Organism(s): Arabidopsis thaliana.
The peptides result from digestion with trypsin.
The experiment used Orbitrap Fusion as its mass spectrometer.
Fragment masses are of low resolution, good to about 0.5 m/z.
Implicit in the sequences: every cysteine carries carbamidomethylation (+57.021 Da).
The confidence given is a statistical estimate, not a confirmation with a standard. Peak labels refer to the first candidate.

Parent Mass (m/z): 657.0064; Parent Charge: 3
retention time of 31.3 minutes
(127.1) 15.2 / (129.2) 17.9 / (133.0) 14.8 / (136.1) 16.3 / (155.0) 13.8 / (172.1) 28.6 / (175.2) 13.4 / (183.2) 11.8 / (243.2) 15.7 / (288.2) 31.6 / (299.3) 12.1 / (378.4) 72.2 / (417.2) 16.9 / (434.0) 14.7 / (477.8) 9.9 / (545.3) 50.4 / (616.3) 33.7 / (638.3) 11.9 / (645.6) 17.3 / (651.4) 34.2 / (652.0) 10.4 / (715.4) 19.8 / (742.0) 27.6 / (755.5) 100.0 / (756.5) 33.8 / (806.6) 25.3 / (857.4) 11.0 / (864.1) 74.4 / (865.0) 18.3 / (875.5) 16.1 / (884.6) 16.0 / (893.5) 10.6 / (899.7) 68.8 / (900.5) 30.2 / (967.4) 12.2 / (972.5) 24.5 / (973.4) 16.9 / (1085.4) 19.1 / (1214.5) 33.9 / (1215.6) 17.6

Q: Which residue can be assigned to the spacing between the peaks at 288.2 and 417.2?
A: Gap: 129.0 | Match: glutamate (E) | Residue mass: 129.0

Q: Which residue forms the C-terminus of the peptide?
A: R, that is, arginine.

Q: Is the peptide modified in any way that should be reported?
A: Negative.

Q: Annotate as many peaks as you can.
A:
* 175.2 = y1 +R
* 288.2 = y2 +L
* 417.2 = y3 +E
* 545.3 = y4 +K
* 755.5 = y6 +PL
* 378.4 = y6++
* 884.6 = y7 +E
* 742.0 = y12++
* 806.6 = y13++ +E
* 864.1 = y14++ +D
* 899.7 = y15++ +A
* 638.3 = y16+++ +N
* 172.1 = b2 +GN
* 243.2 = b3 +A
* 972.5 = b9
* 1085.4 = b10 +L
* 1214.5 = b11 +E
* 155.0 = b2-NH3
* 477.8 = b9-H2O++
* 651.4 = p-H2O+++
* 756.5 = y6 M+1
* 973.4 = b9 M+1
* 1215.6 = b11 M+1

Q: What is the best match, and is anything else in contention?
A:
1) GNADEAREELEPLKELR - 0.99

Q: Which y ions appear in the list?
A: y1, y2, y3, y4, y6, y7, y12, y13, y14, y15 and y16.

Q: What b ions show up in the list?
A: b2, b3, b9, b10 and b11.